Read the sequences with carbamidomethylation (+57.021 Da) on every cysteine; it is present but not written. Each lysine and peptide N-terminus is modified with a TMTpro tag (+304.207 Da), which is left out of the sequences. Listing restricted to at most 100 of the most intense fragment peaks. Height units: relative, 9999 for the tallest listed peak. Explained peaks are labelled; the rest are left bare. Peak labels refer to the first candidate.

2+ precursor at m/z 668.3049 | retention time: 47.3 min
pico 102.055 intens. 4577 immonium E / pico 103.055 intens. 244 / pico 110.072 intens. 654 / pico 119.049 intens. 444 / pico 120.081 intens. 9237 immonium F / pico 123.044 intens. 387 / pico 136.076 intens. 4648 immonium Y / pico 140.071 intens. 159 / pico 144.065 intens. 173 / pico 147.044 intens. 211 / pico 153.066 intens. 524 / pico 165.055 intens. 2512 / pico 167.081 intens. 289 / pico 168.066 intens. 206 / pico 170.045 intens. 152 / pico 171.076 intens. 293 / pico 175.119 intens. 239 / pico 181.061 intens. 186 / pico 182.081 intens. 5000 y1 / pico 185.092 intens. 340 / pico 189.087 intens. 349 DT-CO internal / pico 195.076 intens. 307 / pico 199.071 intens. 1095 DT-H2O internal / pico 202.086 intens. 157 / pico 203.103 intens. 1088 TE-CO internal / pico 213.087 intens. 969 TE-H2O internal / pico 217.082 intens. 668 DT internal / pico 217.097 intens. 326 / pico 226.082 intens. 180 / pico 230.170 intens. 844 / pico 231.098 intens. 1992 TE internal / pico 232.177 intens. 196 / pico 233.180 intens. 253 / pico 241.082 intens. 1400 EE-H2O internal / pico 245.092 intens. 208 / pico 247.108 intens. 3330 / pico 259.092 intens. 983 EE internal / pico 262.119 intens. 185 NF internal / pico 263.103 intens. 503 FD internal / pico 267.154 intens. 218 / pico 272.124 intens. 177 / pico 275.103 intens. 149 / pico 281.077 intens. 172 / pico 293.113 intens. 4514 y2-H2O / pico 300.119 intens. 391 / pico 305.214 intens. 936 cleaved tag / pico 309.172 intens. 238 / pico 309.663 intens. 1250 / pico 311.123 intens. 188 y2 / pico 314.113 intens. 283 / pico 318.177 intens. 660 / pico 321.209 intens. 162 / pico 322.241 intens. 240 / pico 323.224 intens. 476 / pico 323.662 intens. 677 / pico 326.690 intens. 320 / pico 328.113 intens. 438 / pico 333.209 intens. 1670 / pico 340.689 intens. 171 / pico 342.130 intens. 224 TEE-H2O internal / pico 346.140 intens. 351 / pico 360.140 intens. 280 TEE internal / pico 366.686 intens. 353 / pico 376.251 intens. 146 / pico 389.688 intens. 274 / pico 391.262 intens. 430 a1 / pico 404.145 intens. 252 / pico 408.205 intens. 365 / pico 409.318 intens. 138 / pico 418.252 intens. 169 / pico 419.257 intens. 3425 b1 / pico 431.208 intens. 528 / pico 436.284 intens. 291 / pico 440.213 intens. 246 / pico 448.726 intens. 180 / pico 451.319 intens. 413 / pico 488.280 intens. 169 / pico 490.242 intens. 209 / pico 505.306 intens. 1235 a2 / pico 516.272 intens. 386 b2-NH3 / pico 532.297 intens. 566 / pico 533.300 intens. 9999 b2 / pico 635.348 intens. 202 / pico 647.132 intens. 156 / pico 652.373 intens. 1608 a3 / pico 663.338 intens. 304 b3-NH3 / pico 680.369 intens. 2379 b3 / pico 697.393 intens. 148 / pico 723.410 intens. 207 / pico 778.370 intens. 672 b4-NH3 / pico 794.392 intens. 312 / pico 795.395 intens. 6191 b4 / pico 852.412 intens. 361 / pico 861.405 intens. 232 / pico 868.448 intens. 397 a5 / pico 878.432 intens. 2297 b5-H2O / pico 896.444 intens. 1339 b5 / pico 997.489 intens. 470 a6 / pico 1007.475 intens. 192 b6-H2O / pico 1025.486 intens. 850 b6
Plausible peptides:
1) NNFDTEEY: 0.99
PTMs: only the fixed ones | Matched intensity: 73% | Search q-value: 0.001 | Protein's organism: Homo sapiens | Residues the ladder does not order: none

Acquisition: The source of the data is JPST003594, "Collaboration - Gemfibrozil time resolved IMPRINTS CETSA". organism=Homo sapiens. Sample details: strain: PC3; fraction: 17. Enzymatic digestion was performed using trypsin. Recorded with HCD fragmentation (instrument: Q Exactive).